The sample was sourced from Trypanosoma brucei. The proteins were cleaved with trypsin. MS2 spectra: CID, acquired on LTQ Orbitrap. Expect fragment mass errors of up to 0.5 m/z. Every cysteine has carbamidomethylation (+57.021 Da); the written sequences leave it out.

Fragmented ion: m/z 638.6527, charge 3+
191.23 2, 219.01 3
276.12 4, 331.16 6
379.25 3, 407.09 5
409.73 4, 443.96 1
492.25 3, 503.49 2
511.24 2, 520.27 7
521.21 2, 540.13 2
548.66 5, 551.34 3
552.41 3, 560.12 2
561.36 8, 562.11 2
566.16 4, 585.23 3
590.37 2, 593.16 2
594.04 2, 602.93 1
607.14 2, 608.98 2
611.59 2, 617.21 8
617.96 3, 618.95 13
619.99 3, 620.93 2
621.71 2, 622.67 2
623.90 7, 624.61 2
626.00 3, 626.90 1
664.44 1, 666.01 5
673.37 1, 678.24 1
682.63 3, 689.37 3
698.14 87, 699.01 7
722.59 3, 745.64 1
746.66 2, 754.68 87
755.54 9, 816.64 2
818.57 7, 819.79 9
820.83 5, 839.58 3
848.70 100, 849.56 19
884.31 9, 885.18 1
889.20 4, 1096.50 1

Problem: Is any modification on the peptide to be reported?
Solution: Yes, this peptide carries oxidation on M10.

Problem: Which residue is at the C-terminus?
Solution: R (arginine).

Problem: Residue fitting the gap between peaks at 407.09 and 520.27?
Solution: Gap 113.18: leucine or isoleucine (L/I), residue mass 113.08.

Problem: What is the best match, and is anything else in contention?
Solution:
- FAGMISADRM[+15.9949]PGLQFTR | firm

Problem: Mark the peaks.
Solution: 219.01 is b2, 407.09 is b4, 409.73 is y7++, 492.25 is a5, 520.27 is b5, 521.21 is b5 iso1, 548.66 is b10++, 551.34 is y4, 561.36 is y9++, 617.21 is b12-NH3++ or b12-H2O++, 618.95 is y10++, 626.00 is b12++, 698.14 is y12++, 754.68 is y13++, 818.57 is y7, 819.79 is y14++ or b15++, 848.70 is y15++, 884.31 is y16++, 1096.50 is b10

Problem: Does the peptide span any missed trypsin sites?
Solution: The count is 1, after R9.

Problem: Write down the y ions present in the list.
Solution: y4, y7, y9, y10, y12, y13, y15 and y16.

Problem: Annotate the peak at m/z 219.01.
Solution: The ion observed at m/z 219.01 is b2. It represents the first 2 residues (FA), charge 1+.

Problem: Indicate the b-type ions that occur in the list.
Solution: b2, b4, b5, b10 and b12.